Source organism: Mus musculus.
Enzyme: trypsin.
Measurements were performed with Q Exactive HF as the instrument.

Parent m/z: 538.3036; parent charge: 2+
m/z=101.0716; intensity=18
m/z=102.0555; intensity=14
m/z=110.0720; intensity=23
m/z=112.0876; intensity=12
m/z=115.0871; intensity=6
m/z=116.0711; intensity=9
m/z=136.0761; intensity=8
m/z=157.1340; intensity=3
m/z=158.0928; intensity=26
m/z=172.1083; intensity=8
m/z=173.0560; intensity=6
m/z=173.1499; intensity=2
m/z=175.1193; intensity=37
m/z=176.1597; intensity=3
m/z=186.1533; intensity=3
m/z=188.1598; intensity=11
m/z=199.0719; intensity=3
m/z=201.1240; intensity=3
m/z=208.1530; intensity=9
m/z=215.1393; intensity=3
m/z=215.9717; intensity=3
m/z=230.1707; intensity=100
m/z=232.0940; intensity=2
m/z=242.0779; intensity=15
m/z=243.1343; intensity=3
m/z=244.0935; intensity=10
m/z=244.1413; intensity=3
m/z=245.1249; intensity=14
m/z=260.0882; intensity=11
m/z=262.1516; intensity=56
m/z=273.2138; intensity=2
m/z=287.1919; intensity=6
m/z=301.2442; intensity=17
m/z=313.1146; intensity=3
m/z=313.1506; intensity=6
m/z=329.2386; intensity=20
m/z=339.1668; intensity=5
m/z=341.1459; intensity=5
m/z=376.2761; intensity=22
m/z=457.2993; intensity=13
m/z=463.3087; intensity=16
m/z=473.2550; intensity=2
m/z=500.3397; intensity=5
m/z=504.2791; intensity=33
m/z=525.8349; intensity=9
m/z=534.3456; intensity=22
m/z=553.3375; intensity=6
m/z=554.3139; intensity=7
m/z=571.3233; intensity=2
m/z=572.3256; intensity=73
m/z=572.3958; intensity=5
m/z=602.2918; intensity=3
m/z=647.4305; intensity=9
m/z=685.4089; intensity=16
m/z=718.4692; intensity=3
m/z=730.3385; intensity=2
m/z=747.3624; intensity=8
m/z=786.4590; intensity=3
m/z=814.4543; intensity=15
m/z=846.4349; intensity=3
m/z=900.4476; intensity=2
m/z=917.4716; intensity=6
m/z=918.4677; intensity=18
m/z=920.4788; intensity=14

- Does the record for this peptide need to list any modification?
  Yes. Modification(s): a TMT 6/10/11-plex tag on the N-terminus.

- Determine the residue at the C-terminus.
  Arginine, R.

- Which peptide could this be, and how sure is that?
  (tmt)-VQDLESR 99%

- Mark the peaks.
  230.1707	intact tag
572.3256	b3
262.1516	y2
175.1193	y1
504.2791	y4
158.0928	y1-NH3
329.2386	b1
101.0716	imm. Q
301.2442	a1
685.4089	b4
814.4543	b5
102.0555	imm. E
245.1249	y2-NH3
457.2993	b2
112.0876	imm. R-NH3
244.0935	int. QD
747.3624	y6
554.3139	b3-H2O
243.1343	int. LE
786.4590	a5
244.1413	y2-H2O
215.1393	int. LE-CO
730.3385	y6-NH3

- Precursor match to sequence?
  Since the calculated m/z is 538.3009, the error works out to +5.0 ppm.

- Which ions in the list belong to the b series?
  b1, b2, b3, b4 and b5.